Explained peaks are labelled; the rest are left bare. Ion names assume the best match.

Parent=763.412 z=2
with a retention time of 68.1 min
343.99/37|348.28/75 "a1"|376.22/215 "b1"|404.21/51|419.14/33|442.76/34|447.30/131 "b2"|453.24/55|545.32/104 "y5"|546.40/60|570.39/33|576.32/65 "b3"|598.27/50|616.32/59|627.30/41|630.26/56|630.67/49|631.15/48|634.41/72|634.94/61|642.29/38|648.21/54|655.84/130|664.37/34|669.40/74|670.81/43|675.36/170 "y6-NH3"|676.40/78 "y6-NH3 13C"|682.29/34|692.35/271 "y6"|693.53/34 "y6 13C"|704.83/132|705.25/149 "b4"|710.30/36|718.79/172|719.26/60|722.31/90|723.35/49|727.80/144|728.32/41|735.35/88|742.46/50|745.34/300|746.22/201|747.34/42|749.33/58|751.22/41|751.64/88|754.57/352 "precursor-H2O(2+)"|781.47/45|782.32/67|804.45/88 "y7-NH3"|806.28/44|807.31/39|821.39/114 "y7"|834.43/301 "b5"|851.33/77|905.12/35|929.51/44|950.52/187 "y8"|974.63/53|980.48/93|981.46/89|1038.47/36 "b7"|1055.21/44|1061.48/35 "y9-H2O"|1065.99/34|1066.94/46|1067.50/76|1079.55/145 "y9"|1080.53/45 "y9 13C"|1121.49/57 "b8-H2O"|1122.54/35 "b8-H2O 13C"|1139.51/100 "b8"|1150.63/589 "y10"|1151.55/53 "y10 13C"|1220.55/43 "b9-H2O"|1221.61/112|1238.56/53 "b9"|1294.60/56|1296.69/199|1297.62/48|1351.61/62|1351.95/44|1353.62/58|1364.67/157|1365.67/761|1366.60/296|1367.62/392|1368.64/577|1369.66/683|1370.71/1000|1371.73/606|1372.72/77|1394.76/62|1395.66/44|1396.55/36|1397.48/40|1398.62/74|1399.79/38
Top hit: [+304.2071]-AAEEEFGTVLR
Probability correct: 99%
Calculated monoisotopic mass: 1524.8109 Da; Explained intensity: 28%; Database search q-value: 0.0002; Organism: Streptomyces formicae; Measured neutral mass: 1524.809 Da; Stretches of unproven order: L10-R11

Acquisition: Taxonomy: Streptomyces formicae. Experimental condition: material: whole-cell biomass; medium: SFM agar; time: 5 days growth. Protein digestion was performed with trypsin. MS/MS on Orbitrap Eclipse, fragmentation by CID. Fragment tolerance: 0.5 m/z.